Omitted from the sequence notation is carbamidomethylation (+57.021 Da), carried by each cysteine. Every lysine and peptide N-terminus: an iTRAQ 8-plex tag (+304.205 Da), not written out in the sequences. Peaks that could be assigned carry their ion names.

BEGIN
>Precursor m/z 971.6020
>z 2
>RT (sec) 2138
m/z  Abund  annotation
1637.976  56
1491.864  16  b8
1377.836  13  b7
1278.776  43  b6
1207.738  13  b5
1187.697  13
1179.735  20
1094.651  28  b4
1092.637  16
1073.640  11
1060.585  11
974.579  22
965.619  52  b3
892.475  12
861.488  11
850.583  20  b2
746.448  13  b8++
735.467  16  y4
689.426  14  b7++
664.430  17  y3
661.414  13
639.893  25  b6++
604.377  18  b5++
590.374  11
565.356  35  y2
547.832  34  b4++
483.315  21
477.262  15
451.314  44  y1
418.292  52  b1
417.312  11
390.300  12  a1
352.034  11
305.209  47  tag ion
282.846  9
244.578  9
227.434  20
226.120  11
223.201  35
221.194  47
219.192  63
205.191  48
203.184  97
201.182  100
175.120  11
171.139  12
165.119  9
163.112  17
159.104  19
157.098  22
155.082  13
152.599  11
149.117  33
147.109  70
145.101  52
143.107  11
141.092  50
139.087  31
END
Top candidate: LKDELAVNK, 0.99
Modifications: only the fixed ones
Molecular formula: C66[13C]21H152N21[15N]3O24
Monoisotopic mass: 1941.2027 Da
Precursor error: -6.8 ppm
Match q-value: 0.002
Protein: B-cell receptor-associated protein (BCAP31, A0A452EDE0)
Residues: 190-198
Taxon: Capra hircus
Residues whose order the peaks leave open: none

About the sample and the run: organism=Capra hircus. Sample details: strain: Anhui white goat; material: ovary; itraq mix: prepubertal and pubertal ovaries. Enzyme: trypsin. Mass spectrometer used: Q Exactive HF.